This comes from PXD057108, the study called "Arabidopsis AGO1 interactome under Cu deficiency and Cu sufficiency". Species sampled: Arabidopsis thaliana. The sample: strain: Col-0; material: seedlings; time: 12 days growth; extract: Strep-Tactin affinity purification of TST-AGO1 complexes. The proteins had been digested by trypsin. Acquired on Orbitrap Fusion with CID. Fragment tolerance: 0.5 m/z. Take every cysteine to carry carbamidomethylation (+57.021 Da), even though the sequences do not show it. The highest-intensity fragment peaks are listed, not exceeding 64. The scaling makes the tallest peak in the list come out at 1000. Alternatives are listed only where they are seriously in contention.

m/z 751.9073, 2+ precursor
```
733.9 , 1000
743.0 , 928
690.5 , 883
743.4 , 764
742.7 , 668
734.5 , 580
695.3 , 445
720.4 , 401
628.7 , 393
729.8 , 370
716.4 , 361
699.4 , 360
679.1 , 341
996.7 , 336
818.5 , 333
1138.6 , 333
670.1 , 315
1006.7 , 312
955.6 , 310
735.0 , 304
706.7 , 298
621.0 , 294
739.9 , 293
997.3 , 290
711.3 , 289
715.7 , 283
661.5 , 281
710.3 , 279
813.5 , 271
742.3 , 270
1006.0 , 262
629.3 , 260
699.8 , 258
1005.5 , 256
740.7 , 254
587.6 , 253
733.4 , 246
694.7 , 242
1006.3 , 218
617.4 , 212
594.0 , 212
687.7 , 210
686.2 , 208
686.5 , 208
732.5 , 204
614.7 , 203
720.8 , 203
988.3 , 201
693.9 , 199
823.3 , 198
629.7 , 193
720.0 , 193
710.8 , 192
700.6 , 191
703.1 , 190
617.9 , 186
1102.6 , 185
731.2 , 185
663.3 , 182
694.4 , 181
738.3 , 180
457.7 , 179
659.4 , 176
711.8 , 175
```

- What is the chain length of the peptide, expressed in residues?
  Residues: 13.

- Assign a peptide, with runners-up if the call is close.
  - LSEAFHKPLDFAK	99%

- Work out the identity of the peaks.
  y6	690.5
y7	818.5
y8	955.6
y9	1102.6
y10^2	587.6
b7	813.5
b10	1138.6
b12^2	679.1
precursor-H2O^2	743.0